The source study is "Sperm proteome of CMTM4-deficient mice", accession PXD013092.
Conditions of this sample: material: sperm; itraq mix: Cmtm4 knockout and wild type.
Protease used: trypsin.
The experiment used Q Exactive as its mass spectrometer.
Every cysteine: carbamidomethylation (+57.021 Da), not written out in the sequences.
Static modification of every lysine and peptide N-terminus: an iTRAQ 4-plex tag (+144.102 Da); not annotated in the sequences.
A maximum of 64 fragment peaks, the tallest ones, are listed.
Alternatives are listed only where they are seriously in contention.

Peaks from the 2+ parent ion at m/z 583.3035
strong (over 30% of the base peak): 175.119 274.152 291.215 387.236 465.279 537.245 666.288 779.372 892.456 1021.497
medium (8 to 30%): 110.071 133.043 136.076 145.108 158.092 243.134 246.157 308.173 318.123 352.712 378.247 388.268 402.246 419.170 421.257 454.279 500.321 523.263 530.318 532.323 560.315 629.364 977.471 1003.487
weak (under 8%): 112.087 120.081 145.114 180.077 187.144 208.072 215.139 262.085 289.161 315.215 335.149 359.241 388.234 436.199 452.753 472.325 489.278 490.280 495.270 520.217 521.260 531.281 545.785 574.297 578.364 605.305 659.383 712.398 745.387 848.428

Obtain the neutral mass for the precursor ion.
1164.592 Da. Working: subtract the proton mass 1.00728 from the m/z, then multiply by 2.

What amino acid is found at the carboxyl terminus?
Arginine, symbol R.

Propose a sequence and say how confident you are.
ELLETTCR
Probability: 99%
Close rivals: none in contention

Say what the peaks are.
immonium R-NH3 112.087
immonium C(cam) 133.043
tag ion 145.108
y1-NH3 158.092
y1 175.119
internal LE-CO 215.139
internal LE 243.134
a1 246.157
internal TC 262.085
b1 274.152
y2-NH3 318.123
y2 335.149
a2 359.241
b2 387.236
y3-NH3 419.170
y3 436.199
a3 472.325
b3 500.321
y4-NH3 520.217
y4 537.245
parent-H2O^2 574.297
b4 629.364
y5 666.288
b5-H2O 712.398
y6 779.372
y7 892.456

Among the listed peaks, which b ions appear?
b1, b2, b3 and b4.

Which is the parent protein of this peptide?
Acetyl-coenzyme A synthetase 2-like, mitochondrial (Acss1, Q99NB1), residues 138 to 145.

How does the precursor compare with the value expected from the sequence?
Calculated m/z 583.3038 implies an error of -0.5 ppm.

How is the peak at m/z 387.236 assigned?
mz=387.236; ion=b2; description=the first 2 residues (EL), charge 1+